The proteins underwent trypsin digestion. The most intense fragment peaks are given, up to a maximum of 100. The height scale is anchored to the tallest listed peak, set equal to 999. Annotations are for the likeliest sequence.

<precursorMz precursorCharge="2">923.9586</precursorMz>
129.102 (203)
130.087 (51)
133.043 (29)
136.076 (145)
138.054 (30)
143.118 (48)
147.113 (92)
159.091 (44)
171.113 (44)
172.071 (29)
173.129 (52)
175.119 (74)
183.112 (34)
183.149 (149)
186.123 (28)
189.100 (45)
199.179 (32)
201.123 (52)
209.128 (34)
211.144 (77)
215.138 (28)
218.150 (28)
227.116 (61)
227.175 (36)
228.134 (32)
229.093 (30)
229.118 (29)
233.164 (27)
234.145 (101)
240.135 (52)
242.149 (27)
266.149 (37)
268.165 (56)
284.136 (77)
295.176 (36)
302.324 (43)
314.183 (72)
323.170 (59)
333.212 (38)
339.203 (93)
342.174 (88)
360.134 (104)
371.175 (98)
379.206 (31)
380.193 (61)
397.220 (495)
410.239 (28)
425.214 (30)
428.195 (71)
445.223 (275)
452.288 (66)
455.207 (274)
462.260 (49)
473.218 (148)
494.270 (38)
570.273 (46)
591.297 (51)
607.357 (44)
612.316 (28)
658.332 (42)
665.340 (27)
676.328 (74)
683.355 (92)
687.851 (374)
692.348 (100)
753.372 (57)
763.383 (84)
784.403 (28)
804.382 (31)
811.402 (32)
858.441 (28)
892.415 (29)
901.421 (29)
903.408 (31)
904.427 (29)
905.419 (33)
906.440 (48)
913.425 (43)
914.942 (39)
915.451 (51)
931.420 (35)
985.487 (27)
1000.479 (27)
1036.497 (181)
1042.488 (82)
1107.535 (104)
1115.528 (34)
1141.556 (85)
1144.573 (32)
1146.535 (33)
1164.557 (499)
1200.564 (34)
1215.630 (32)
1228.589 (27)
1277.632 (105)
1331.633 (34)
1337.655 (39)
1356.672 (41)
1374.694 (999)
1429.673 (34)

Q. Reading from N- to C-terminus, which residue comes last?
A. Lysine, written K.

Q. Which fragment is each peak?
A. y1 = 147.113, y2 = 234.145, y3 = 333.212, y4 = 462.260, y5 = 591.297, y6 = 692.348, y7 = 763.383, y9 = 1036.497, y10 = 1107.535, y11 = 1164.557, y12 = 1277.632, y13 = 1374.694, y13²⁺ = 687.851, y14²⁺ = 753.372, b2 = 171.113, b3 = 228.134, b5 = 342.174, b6 = 473.218, b7 = 570.273, b8 = 683.355, y1-H2O = 129.102, y1-NH3 = 130.087, y11-H2O = 1146.535, y13-H2O = 1356.672, b6-H2O = 455.207, b8-H2O = 665.340, a2 = 143.118, a5 = 314.183, a6 = 445.223, parent-H2O²⁺ = 914.942, parent-NH3²⁺ = 915.451, int. GGG = 172.071, int. PI-CO = 183.149, int. EV-CO = 201.123, int. PI = 211.144, int. EV = 229.118, int. IGA = 242.149, int. PIG = 268.165, int. PIGA = 339.203, int. PIGAI = 452.288, int. PIGAIC(+57.02) = 612.316, Imm-C(cam) = 133.043

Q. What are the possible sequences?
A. GLGGGMPIGAIC(+57.02)ATEEVSK (99%)